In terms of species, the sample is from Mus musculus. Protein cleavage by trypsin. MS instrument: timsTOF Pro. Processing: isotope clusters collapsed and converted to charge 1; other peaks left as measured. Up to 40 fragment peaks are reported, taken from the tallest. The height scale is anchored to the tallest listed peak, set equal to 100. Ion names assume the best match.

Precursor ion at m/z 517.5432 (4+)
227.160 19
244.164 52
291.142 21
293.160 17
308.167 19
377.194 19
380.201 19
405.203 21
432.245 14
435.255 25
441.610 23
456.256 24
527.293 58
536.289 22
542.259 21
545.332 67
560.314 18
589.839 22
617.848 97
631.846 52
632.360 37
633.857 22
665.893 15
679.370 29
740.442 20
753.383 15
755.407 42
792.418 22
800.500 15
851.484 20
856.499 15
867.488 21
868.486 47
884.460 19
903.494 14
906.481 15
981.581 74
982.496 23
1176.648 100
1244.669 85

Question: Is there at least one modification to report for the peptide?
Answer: None.

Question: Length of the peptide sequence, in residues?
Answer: 19 amino acid residues.

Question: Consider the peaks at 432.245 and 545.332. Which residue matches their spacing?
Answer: Spacing 113.087 -> leucine or isoleucine (L/I), residue mass 113.084.

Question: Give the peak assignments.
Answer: 244.164 [y2], 432.245 [y4], 545.332 [y5], 456.256 [b4], 527.293 [b5], 755.407 [b7], 868.486 [b8], 981.581 [b9], 631.846 [b12++], 1244.669 [b12-H2O], 903.494 [b17-H2O++]

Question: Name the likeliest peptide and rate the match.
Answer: LRGEALDLLHGSLFLSTPK
Conf.: 0.99

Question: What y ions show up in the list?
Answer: y2, y4 and y5.

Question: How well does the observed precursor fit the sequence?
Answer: Since the calculated m/z is 517.5454, the error works out to -4.2 ppm.

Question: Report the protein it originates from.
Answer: L-lactate dehydrogenase C chain (Ldhc, P00342), residues 58 to 76.